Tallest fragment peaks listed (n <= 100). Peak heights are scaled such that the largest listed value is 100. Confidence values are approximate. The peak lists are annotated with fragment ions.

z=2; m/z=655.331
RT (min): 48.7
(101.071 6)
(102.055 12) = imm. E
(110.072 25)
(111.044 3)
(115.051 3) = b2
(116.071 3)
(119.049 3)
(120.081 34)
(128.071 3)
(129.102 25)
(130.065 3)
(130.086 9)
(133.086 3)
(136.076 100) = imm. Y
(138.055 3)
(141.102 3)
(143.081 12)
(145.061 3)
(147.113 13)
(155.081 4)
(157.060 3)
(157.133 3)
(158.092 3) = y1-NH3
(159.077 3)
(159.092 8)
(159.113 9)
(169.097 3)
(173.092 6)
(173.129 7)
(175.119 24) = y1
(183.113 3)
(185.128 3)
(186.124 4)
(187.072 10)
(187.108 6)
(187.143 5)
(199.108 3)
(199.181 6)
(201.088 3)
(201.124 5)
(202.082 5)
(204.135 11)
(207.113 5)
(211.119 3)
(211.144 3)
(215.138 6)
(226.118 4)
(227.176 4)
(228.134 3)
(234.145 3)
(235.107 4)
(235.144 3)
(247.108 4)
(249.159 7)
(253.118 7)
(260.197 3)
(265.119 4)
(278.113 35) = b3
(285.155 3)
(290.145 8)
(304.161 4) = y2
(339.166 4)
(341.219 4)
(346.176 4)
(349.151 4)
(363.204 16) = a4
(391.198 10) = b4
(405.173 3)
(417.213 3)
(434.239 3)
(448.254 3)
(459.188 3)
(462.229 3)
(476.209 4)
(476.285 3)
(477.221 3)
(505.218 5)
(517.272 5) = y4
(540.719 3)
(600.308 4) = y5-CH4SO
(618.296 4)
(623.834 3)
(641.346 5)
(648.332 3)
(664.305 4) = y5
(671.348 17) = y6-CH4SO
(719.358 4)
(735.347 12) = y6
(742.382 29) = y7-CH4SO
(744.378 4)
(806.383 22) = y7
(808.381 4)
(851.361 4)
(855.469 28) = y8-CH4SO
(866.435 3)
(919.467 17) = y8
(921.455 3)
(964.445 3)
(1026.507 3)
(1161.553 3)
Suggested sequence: GGYILAAM(+15.99)NVER (99%)
Modified residues: oxidation on M8
Elemental formula: C56H92N16O18S
Theoretical neutral mass: 1308.6496 Da
Precursor neutral mass: 1308.647 Da
Residues the ladder does not order: N9-V10

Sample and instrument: The biological material was derived from Drosophila melanogaster. Digest: trypsin. Note that the data were acquired on Q Exactive with HCD fragmentation.